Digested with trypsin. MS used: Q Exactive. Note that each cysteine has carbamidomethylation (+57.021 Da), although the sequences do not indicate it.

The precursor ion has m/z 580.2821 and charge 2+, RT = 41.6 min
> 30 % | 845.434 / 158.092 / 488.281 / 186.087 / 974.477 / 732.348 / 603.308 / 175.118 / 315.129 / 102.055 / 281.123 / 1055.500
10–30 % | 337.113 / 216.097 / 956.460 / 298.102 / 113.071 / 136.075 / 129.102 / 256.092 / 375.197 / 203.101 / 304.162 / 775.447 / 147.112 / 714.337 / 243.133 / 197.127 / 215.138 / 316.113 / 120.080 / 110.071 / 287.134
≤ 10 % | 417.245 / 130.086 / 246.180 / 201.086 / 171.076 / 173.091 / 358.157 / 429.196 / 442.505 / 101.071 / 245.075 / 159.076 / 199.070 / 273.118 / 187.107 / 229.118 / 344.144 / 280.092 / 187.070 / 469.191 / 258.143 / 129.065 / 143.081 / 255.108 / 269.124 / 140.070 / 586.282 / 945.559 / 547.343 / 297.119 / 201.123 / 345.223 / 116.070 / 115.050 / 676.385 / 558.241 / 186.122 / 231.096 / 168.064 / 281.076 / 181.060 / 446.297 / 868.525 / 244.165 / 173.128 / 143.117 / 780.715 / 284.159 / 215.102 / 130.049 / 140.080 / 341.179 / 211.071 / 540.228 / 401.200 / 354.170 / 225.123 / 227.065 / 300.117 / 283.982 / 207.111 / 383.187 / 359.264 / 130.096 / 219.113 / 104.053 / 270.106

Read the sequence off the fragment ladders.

Given a precursor m/z of 580.2821 and a charge of 2+, the neutral mass equals 1158.550 Da.

Starting from water plus a proton (19.018), the y series reads from the C-terminus:
y1 175.118: +156.100 = R
y2 304.162: +129.044 = E
y3 417.245: +113.083 = L/I
y4 488.281: +71.036 = A
y5 603.308: +115.027 = D
y6 732.348: +129.040 = E
y7 845.434: +113.086 = L/I
y8 974.477: +129.043 = E
Difference between MH+ and the last y ion: 185.08 = a gap consistent with A + N, or G + Q

We read the b series from the N-terminus, starting from a proton (1.007):
b2 186.087: +185.080 = a gap consistent with A + N, or G + Q
b3 315.129: +129.042 = E

That gives <gap 185.080>ELEDALER; these steps do not settle the rest. L stands for leucine or isoleucine, which have the same mass.

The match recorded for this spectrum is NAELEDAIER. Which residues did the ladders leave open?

185.080 = NA (calculated 185.080)
Peptide mass: 1158.552 Da (calculated).

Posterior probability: 99%
Assigned peaks:
imm(E): 102.055
a(2): 158.092
DA-CO internal: 159.076
AE-CO internal: 173.091
y(1): 175.118
b(2): 186.087
DA internal: 187.070
AE internal: 201.086
EL-CO internal: 215.138
EL-H2O internal: 225.123
ED-H2O internal: 227.065
EL internal: 243.133
ED internal: 245.075
a(3): 287.134
b(3)-H2O: 297.119
b(3)-NH3: 298.102
y(2): 304.162
b(3): 315.129
EDA internal: 316.113
LED internal: 358.157
y(3): 417.245
LEDA internal: 429.196
y(4): 488.281
b(5)-NH3: 540.228
y(5)-NH3: 586.282
y(5): 603.308
y(6)-H2O: 714.337
y(6): 732.348
y(7): 845.434
y(8)-H2O: 956.460
y(8): 974.477
Another precursor seems to contribute: NTGIVETSIVK [z=2] - y(1) 147.112, b(2) 216.097, y(2) 246.180, b(3) 273.118, y(3) 359.264, y(4) 446.297, y(5) 547.343, y(6) 676.385, y(9) 945.559